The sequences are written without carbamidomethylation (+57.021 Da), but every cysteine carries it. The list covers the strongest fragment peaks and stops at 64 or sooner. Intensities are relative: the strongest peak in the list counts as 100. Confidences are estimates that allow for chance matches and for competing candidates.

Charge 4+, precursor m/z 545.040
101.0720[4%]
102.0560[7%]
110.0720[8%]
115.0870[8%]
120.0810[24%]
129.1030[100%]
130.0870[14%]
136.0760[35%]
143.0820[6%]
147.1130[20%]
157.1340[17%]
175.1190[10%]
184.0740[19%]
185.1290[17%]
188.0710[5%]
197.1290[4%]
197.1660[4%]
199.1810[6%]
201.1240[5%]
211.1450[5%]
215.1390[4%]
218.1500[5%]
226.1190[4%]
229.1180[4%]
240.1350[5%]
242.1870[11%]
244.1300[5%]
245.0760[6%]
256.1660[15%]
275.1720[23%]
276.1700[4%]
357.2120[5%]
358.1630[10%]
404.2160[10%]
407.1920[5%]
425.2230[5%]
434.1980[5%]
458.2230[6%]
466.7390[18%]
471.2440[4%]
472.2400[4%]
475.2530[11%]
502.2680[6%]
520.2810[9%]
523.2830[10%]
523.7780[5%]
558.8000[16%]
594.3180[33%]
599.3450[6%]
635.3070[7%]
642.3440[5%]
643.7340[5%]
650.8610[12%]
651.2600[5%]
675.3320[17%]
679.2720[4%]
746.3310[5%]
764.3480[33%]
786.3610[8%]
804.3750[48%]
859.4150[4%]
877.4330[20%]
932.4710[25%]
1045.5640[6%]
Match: YDKIDEIIAALKEEAAEGAK (very high, 99%)
Mods: none
Formula: C96H157N23O34
Cleavages seen: 16 of 19
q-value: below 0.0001
Protein match: Small ribosomal subunit protein mS47 (ehd3, Q1K7A4)
Taxon: Neurospora crassa
Residues the ladder does not order: Y1-K3, E14-A15
Peak identities:
101.0720[4%] "?"
102.0560[7%] "imm E"
110.0720[8%] "?"
115.0870[8%] "AA-CO internal"
120.0810[24%] "?"
129.1030[100%] "y1-H2O"
130.0870[14%] "y1-NH3"
136.0760[35%] "imm Y"
143.0820[6%] "AA internal"
147.1130[20%] "y1"
157.1340[17%] "IA-CO internal"
175.1190[10%] "?"
184.0740[19%] "?"
185.1290[17%] "IA internal"
188.0710[5%] "?"
197.1290[4%] "?"
197.1660[4%] "?"
199.1810[6%] "?"
201.1240[5%] "y2-NH3"
211.1450[5%] "?"
215.1390[4%] "?"
218.1500[5%] "y2"
226.1190[4%] "?"
229.1180[4%] "ID internal"
240.1350[5%] "?"
242.1870[11%] "KI internal"
244.1300[5%] "DK internal"
245.0760[6%] "DE internal"
256.1660[15%] "IAA internal"
275.1720[23%] "y3"
276.1700[4%] "?"
357.2120[5%] "DKI internal"
358.1630[10%] "IDE internal"
404.2160[10%] "y4"
407.1920[5%] "b3"
425.2230[5%] "?"
434.1980[5%] "?"
458.2230[6%] "y5-NH3"
466.7390[18%] "y9(2+)"
471.2440[4%] "IDEI internal"
472.2400[4%] "DKID internal"
475.2530[11%] "y5"
502.2680[6%] "b4-H2O"
520.2810[9%] "b4"
523.2830[10%] "y10(2+)"
523.7780[5%] "?"
558.8000[16%] "y11(2+)"
594.3180[33%] "y12(2+)"
599.3450[6%] "?"
635.3070[7%] "b5"
642.3440[5%] "y13-NH3(2+)"
643.7340[5%] "?"
650.8610[12%] "y13(2+)"
651.2600[5%] "?"
675.3320[17%] "y7"
679.2720[4%] "?"
746.3310[5%] "b6-H2O"
764.3480[33%] "b6"
786.3610[8%] "y8-H2O"
804.3750[48%] "y8"
859.4150[4%] "b7-H2O"
877.4330[20%] "b7"
932.4710[25%] "y9"
1045.5640[6%] "y10"

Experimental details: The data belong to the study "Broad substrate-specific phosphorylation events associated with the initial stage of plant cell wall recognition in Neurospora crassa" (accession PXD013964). Sample source (organism): Neurospora crassa. Sample conditions: strain: FGSC 2489; genotype: wild type; medium: Vogel's salts, pre-grown on 2% sucrose; treatment: D-xylose; dose: 2 mM; time: 2 minute. Proteolytic enzyme: trypsin. Run on Q Exactive.